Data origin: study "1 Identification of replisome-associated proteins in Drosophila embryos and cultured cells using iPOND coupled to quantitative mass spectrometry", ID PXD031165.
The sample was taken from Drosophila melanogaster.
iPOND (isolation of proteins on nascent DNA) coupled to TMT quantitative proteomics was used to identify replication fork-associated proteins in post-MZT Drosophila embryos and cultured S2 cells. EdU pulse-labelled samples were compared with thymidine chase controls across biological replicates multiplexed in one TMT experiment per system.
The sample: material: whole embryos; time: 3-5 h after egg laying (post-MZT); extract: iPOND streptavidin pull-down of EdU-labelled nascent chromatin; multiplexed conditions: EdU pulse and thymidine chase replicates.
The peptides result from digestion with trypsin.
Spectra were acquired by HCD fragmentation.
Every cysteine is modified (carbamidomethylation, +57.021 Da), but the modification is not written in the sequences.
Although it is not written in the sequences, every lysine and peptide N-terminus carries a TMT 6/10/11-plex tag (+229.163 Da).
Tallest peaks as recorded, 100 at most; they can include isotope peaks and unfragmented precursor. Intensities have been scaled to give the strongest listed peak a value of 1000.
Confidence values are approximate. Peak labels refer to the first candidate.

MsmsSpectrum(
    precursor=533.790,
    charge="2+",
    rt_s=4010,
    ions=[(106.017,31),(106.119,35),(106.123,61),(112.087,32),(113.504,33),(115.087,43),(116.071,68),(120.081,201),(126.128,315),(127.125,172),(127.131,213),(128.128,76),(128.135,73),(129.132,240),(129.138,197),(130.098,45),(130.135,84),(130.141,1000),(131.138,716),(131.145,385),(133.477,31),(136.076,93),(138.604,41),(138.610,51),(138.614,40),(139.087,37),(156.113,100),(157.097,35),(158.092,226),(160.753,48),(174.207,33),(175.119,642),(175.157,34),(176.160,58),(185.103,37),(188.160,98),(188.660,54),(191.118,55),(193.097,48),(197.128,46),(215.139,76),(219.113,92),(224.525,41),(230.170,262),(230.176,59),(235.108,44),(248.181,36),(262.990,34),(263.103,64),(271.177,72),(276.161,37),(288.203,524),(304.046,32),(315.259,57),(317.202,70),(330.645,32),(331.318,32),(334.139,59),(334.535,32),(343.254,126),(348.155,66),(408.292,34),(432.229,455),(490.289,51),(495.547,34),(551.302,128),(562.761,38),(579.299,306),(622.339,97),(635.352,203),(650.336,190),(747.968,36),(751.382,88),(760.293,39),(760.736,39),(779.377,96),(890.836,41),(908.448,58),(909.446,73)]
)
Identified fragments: {"175.119": "y1 +R", "288.203": "y2 +I", "635.352": "y5 +FAE", "317.202": "b1 +S", "432.229": "b2 +D", "579.299": "b3 +F", "650.336": "b4 +A", "779.377": "b5 +E", "158.092": "y1-NH3", "271.177": "y2-NH3", "551.302": "a3", "622.339": "a4", "751.382": "a5", "191.118": "int. FA-CO", "219.113": "int. FA", "235.108": "int. DF-CO", "263.103": "int. DF", "334.139": "int. DFA", "348.155": "int. FAE", "112.087": "R-NH3 immonium", "120.081": "F immonium", "230.170": "cleaved tag", "126.128": "reporter ion", "127.125": "reporter ion", "127.131": "reporter ion", "128.128": "reporter ion", "128.135": "reporter ion", "129.132": "reporter ion", "129.138": "reporter ion", "130.135": "reporter ion", "130.141": "reporter ion", "131.138": "reporter ion", "131.145": "reporter ion"}
Putative peptide: SDFAEIR
Probability correct: 0.99
Modifications: only the fixed ones
Formula: C44[13C]4H76N11[15N]O15
Theoretical neutral mass: 1065.5658 Da
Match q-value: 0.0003
Protein's organism: Drosophila melanogaster
Neutral mass: 1065.565 Da
Order not shown by the fragments: none